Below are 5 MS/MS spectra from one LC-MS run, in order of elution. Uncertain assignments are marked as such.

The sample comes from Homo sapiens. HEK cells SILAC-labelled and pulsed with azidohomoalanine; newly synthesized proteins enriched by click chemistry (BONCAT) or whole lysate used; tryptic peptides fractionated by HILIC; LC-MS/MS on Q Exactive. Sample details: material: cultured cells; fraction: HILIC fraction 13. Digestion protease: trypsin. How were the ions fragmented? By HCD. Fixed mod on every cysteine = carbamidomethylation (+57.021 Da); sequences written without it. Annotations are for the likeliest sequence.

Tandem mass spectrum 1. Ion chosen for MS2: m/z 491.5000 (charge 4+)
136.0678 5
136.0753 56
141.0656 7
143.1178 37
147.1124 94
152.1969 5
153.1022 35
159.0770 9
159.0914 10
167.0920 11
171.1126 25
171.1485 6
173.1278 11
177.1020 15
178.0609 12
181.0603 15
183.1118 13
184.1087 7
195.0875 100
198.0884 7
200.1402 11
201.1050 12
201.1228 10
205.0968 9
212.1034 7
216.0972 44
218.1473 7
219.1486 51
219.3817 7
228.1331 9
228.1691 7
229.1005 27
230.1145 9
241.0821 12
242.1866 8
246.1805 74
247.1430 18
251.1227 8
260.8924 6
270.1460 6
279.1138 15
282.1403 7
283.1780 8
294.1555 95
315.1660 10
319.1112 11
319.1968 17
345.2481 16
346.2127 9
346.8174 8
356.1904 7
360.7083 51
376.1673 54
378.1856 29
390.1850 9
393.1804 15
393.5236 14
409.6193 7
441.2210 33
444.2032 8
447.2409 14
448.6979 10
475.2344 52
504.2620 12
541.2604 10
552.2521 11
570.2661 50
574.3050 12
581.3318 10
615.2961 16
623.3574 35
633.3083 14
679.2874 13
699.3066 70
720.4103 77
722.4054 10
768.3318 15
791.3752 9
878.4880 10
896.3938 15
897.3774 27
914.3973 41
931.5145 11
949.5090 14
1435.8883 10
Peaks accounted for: y1 +K (147.1124) | y2 +V (246.1805) | y3 +V (345.2481) | y3(2+) (173.1278) | y5 +MF (623.3574) | y6 +P (720.4103) | y6(2+) (360.7083) | y9 +AGT (949.5090) | b2 +GH (195.0875) | b3 +V (294.1555) | b4 +F (441.2210) | b5 +E (570.2661) | b6 +E (699.3066) | b8 +SQ (914.3973) | y2-H2O (228.1691) | b5-H2O (552.2521) | b7-H2O (768.3318) | b8-H2O (896.3938) | b8-NH3 (897.3774) | b8-H2O(2+) (448.6979) | a2 (167.0920) | internal GT-H2O (141.0656) | internal VA-CO (143.1178) | internal GT (159.0770) | internal VA (171.1126) | internal SQ-H2O (198.0884) | internal QV-CO (200.1402) | internal PM-CO (201.1050) | internal AGT-H2O (212.1034) | internal SQ (216.0972) | internal VF-CO (219.1486) | internal QV (228.1331) | internal PM (229.1005) | internal AGT (230.1145) | internal VF (247.1430) | internal MF-CO (251.1227) | internal MF (279.1138) | internal SQV (315.1660) | internal FVV (346.2127) | internal QVAG (356.1904) | internal PMF (376.1673) | internal MFV (378.1856) | internal PMFV (475.2344) | internal PMFVV (574.3050)
Peptide candidates: {"GHVFEESQVAGTPMFVVK as its M+1 isotope": 0.90}
PTMs: none; Calculated mass: 1960.9717 Da; From protein: Elongation factor 2 (EEF2, P13639); Neutral mass: 1961.971 Da (M+1 peak); Residues the ladder does not order: G1-H2, S7-Q8, A10-T12, M14-F15

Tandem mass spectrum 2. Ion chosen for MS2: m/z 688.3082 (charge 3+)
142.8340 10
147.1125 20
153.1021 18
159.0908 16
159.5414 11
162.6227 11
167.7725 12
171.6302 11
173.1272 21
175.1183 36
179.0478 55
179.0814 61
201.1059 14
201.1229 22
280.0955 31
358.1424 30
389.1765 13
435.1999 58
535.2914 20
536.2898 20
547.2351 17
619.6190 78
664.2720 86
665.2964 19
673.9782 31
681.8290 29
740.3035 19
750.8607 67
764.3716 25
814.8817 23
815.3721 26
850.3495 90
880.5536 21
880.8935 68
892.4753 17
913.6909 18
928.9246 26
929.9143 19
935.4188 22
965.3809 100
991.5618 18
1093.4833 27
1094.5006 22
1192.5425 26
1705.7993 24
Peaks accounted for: y1 +R (175.1183) | y3 +ME (435.1999) | y5 +ND (664.2720) | y6 +W (850.3495) | y7 +D (965.3809) | y8 +K (1093.4833) | y8(2+) (547.2351) | y9 +V (1192.5425) | y11(2+) +GI (681.8290) | y13(2+) +EH (814.8817) | y15(2+) +PM (928.9246) | y15(3+) (619.6190) | a1 (179.0814) | internal PME (358.1424) | imm W (159.0908)
Peptide candidates: {"[Carbamyl]-YPMEHGIVKDWNDMER": 0.99}
PTMs: carbamylation on the N-terminus; Calculated mass: 2061.9037 Da; From protein: Alpha-centractin (ACTR1A, P61163); Neutral mass: 2061.903 Da; Residues the ladder does not order: P2-M3, E4-H5, G6-I7, N12-D13, M14-E15

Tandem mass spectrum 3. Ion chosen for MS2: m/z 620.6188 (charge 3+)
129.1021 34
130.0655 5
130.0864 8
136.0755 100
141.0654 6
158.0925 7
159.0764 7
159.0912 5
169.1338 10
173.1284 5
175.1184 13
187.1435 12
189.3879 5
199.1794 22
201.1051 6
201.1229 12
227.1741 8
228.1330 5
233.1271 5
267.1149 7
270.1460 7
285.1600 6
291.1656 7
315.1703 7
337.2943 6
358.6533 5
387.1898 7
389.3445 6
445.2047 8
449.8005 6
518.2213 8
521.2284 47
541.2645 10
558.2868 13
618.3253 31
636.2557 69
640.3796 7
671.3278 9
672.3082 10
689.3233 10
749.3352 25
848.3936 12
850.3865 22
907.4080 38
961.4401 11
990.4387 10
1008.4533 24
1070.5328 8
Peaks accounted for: y1 +R (175.1184) | y3 +CW (521.2284) | y4 +D (636.2557) | y5 +L (749.3352) | y6 +T (850.3865) | y7 +G (907.4080) | y8 +T (1008.4533) | b4 (445.2047) | b5 +I (558.2868) | b6 +M (689.3233) | y1-NH3 (158.0925) | y8-H2O (990.4387) | b5-NH3 (541.2645) | internal GT-H2O (141.0654) | internal GT (159.0764) | internal GTDI (387.1898) | imm Y (136.0755) | imm W (159.0912)
Peptide candidates: {"[Carbamyl]-KGTDIMYTGTLDCWR": 0.99}
PTMs: carbamylation on the N-terminus; Calculated mass: 1858.8342 Da; From protein: ADP/ATP translocase 2 (SLC25A5, P05141); Neutral mass: 1858.835 Da; Residues the ladder does not order: K1-D4, C13-W14

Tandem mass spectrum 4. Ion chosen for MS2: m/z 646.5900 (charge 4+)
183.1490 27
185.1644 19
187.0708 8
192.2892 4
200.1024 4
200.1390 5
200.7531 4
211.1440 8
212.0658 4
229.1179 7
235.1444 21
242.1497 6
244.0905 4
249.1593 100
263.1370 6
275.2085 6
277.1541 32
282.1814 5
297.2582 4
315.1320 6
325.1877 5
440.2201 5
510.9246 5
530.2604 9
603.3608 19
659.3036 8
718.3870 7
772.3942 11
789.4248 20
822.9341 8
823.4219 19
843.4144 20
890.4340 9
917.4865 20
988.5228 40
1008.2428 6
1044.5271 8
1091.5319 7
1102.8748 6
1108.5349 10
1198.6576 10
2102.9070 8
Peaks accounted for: y2 +KK (275.2085) | y5 +WAA (603.3608) | y6 +D (718.3870) | y7 +A (789.4248) | y8 +Q (917.4865) | y9 +A (988.5228) | y11 +PL (1198.6576) | b2 +YL (277.1541) | b3 +Y (440.2201) | y7-NH3 (772.3942) | a2 (249.1593) | internal PL-CO (183.1490) | internal AD (187.0708) | internal AQ (200.1024) | internal AK (200.1390) | internal PL (211.1440) | internal YV-CO (235.1444) | internal YV (263.1370) | internal PLA (282.1814) | internal QAD (315.1320) | internal NPL (325.1877)
Peptide candidates: {"YLYVDKNFINNPLAQADWAAKK as its M+1 isotope": 0.75, "YLYVDKN[Deamidated]FINNPLAQADWAAKK": 0.05, "YLYVDKNFIN[Deamidated]NPLAQADWAAKK": 0.05, "something else": 0.15}
From protein: Myosin-9 (MYH9, P35579); Neutral mass: 2582.331 Da (M+1 peak)

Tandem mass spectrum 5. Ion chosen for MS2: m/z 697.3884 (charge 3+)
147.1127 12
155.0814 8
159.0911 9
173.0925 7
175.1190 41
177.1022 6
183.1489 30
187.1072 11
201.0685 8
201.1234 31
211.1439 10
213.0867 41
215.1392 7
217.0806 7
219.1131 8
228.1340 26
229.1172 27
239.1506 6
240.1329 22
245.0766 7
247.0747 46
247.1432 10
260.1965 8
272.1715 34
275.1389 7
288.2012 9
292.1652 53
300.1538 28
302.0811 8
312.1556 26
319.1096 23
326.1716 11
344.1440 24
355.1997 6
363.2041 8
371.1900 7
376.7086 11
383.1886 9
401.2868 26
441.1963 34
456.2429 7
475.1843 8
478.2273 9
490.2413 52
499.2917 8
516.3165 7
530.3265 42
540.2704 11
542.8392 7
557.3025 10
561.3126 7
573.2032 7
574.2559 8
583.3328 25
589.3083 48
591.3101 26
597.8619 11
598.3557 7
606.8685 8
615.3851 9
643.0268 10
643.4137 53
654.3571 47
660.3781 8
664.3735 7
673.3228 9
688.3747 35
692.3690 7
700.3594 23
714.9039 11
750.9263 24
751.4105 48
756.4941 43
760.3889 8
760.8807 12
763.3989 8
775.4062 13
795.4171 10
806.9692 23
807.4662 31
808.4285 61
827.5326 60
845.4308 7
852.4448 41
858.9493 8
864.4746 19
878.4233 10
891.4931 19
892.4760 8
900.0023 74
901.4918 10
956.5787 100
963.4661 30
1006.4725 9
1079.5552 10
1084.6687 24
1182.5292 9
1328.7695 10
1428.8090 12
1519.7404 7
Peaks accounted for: y1 +R (175.1190) | y2 +L (288.2012) | y3 +L (401.2868) | y4 +E (530.3265) | y5 +L (643.4137) | y6 +L (756.4941) | y7 +A (827.5326) | y8 +E (956.5787) | y9 +K (1084.6687) | y9(2+) (542.8392) | y10(2+) +Q (606.8685) | y11(2+) +D (664.3735) | y12 +T (1428.8090) | y12(2+) (714.9039) | y14(2+) +LA (806.9692) | y15(2+) +D (864.4746) | y16(2+) +A (900.0023) | b2 +YK (292.1652) | b3 +A (363.2041) | b4 +D (478.2273) | b5 +L (591.3101) | b7 +AT (763.3989) | b8 +D (878.4233) | b9 +Q (1006.4725) | b15(2+) (845.4308) | y10-H2O(2+) (597.8619) | y10-NH3(2+) (598.3557) | y16-NH3(2+) (891.4931) | b2-NH3 (275.1389) | internal ADL (300.1538) | internal ADLA (371.1900) | y14(2+) isotope (807.4662)
Peptide candidates: {"YKADLATDQKEALLELLR": 0.99}
PTMs: none; Calculated mass: 2089.1419 Da; From protein: Bystin (BYSL, Q13895); Neutral mass: 2089.143 Da; Residues the ladder does not order: Y1-K2